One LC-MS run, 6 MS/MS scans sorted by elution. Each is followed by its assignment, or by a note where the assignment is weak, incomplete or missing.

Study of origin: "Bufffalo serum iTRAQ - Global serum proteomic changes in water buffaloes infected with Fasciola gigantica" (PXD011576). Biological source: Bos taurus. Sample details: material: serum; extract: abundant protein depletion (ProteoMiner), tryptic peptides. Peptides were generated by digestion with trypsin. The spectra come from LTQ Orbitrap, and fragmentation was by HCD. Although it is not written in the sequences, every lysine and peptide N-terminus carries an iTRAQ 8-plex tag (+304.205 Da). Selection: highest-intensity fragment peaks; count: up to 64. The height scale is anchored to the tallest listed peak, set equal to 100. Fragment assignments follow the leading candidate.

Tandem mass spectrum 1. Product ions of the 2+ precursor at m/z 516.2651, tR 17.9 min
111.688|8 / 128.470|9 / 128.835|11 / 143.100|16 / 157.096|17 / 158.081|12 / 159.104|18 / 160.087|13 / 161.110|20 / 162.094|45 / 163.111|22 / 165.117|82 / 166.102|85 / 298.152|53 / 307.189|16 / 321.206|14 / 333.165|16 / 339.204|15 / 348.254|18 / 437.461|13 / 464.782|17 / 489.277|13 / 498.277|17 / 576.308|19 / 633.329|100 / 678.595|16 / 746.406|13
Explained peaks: no ion series assigned
Candidate sequences: unknown

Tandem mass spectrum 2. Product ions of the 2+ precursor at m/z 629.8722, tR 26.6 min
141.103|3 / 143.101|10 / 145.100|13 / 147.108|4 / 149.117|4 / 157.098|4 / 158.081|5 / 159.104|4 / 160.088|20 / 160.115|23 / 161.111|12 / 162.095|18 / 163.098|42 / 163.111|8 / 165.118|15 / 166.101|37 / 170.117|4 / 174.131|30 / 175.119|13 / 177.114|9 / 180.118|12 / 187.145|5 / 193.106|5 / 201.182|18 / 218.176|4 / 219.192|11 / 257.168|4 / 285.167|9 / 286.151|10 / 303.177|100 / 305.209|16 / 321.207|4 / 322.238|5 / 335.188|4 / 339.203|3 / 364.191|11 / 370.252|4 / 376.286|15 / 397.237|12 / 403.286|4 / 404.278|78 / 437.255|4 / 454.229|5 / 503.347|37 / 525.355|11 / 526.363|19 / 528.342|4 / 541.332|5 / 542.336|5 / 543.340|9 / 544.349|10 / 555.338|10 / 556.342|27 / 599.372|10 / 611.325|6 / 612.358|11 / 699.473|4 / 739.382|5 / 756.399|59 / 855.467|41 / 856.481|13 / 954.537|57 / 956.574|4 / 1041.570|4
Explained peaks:
175.119	y1
303.177	y2
756.399	y7
855.467	y8
404.278	b1
503.347	b2
699.473	b4
956.574	b7
285.167	y2-H2O
286.151	y2-NH3
739.382	y7-NH3
376.286	a1
339.203	internal PVAA
454.229	internal PVAAD
Candidate sequences:
1. VVPVAADQR (possible)

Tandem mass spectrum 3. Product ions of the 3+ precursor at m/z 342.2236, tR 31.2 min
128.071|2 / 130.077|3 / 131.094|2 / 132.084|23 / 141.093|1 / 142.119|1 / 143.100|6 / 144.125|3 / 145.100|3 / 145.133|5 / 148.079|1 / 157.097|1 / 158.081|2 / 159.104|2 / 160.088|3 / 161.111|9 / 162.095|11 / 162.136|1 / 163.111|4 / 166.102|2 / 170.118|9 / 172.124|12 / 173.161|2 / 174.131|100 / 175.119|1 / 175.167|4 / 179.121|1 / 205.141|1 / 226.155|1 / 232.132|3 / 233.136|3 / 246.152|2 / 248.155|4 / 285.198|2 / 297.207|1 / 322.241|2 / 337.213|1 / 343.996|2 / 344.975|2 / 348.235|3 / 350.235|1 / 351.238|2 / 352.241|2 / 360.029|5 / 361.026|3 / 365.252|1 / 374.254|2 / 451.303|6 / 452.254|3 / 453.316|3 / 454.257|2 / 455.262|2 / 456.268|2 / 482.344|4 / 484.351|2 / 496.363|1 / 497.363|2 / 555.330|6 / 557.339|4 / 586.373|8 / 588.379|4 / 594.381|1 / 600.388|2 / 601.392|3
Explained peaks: no ion series assigned
Candidate sequences: unassigned

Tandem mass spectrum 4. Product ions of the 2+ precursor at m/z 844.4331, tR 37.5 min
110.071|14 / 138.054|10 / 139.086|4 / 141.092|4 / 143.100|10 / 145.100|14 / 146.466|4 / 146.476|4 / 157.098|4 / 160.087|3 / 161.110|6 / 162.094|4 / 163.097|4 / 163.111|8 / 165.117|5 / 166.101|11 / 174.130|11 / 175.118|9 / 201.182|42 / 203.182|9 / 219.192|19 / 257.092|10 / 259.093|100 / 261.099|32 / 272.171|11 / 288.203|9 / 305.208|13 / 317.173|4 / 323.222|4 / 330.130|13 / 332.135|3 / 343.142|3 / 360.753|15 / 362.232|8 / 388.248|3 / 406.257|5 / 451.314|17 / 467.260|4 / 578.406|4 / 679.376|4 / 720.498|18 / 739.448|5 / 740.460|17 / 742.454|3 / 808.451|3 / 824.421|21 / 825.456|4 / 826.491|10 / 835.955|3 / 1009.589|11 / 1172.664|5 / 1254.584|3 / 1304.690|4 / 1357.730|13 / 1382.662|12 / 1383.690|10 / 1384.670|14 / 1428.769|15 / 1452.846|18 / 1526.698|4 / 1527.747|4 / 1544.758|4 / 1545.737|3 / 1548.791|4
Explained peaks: no ion series assigned
Candidate sequences: no reliable match

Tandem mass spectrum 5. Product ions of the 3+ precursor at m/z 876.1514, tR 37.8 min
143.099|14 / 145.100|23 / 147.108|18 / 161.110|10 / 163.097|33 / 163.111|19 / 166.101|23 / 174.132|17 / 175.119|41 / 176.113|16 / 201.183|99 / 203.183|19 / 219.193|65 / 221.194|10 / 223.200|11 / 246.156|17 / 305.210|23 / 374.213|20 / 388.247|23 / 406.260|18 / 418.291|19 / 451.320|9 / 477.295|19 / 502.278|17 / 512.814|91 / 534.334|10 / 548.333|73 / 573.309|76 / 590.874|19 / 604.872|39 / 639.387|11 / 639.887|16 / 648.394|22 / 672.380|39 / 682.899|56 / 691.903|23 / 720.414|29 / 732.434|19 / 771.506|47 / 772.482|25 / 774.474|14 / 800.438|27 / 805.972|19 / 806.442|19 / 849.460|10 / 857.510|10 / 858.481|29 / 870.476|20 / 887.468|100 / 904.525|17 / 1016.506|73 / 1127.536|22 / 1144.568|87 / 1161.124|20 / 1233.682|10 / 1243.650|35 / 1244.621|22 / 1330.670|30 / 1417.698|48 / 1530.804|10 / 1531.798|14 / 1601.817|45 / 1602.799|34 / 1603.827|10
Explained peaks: no ion series assigned
Candidate sequences: unidentified
Some peaks fit a peptide that may have been co-isolated: TAKDALSSVQESQVAQQAR, charge 3, m/z 875.82; its peaks: y1 175.119, y2 246.156, y3 374.213, b2 477.295, y5 573.309, y6 672.380, y7 800.438, y8 887.468, y9 1016.506, y10 1144.568, y12 1330.670, y13 1417.698, y15 1601.817

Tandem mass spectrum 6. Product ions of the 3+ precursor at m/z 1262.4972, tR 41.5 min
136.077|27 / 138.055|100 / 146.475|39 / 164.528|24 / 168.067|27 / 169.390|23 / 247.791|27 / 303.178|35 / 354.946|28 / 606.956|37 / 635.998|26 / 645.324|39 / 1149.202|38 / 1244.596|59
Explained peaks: no ion series assigned
Candidate sequences: none found